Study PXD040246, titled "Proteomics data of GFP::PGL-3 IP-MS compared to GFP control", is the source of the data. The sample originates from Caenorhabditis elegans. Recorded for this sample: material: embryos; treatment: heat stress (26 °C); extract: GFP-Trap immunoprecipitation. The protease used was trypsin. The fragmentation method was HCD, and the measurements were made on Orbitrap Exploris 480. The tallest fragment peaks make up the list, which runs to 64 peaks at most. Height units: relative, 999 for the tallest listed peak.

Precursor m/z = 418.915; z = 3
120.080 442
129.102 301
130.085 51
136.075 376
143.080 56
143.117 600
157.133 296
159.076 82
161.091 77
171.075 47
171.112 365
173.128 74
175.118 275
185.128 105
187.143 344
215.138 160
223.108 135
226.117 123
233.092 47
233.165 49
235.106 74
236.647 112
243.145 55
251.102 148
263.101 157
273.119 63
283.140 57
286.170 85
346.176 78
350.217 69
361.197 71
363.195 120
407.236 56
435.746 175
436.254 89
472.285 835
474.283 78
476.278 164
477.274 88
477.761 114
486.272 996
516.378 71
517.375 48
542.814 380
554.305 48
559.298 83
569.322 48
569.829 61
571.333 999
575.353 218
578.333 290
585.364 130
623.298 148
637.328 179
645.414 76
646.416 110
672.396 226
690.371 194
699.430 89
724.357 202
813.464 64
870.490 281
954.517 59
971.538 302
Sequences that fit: {"VAITGNKPIWR": 0.99}
PTMs: none
Theoretical neutral mass: 1253.7244 Da
Matched intensity: 55%
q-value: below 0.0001
Source protein: Kinesin light chain (klc-1, H9G2T2)
Observed mass: 1253.723 Da
Order not shown by the fragments: none
Matched peaks: 571.333 y4; 486.272 y8++; 143.117 a2; 542.814 y9++; 171.112 b2; 187.143 internal-IT-CO; 971.538 y8; 157.133 internal-AI-CO; 578.333 y10++; 870.490 y7; 175.118 y1; 435.746 y7++; 215.138 internal-IT; 477.761 y8-NH3++; 185.128 internal-AI; 699.430 y5; 286.170 y4++; 159.076 internal-TG; 474.283 y3; 361.197 y2; 350.217 y5++; 813.464 y6; 273.119 internal-TGN; 569.829 y10-H2O++ iso1; 954.517 y8-NH3; 407.236 y6++; 243.145 internal-NK; 569.322 y10-H2O++; 554.305 y4-NH3